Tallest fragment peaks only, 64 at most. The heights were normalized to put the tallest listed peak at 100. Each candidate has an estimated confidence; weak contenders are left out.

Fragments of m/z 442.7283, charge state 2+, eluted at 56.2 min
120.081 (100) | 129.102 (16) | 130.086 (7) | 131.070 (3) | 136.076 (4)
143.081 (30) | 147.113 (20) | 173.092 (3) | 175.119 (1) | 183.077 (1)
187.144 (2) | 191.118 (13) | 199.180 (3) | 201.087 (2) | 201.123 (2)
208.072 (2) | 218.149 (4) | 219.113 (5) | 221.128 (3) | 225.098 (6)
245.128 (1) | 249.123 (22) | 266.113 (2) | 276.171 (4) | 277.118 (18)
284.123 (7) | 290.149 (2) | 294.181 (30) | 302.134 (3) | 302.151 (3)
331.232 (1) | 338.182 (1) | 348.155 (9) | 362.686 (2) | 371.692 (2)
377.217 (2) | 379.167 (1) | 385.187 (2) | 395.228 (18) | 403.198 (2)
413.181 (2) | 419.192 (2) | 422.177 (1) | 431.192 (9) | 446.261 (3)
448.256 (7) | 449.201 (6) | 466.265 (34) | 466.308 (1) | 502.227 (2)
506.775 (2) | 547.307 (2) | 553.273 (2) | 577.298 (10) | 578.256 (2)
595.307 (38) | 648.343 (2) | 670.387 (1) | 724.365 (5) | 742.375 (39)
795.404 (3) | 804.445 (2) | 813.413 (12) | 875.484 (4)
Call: AAFEATFK
Assignment confidence: very strong
PTMs: none
Chemical formula: C42H61N9O12
Calculated monoisotopic mass: 883.4440 Da
Share of listed intensity explained: 86%
Bond coverage: 7 of 7
Neutral mass: 883.442 Da
Order not shown by the fragments: none
Ions assigned:
147.113  y1
294.181  y2
395.228  y3
466.265  y4
595.307  y5
742.375  y6
371.692  y6²⁺
813.413  y7
143.081  b2
290.149  b3
419.192  b4
129.102  y1-H2O
130.086  y1-NH3
276.171  y2-H2O
377.217  y3-H2O
448.256  y4-H2O
577.298  y5-H2O
724.365  y6-H2O
362.686  y6-H2O²⁺
795.404  y7-H2O
173.092  internal AT
183.077  internal EA-H2O
191.118  internal AF-CO
201.087  internal EA
219.113  internal AF
221.128  internal TF-CO
249.123  internal TF
277.118  internal FE
284.123  internal EAT-H2O
302.134  internal EAT
348.155  internal AFE
449.201  internal FEAT
120.081  immonium F

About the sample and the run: Sample from Marchantia polymorpha. Proteins were cut into peptides with trypsin. MS2 spectra: HCD, acquired on Orbitrap Exploris 480.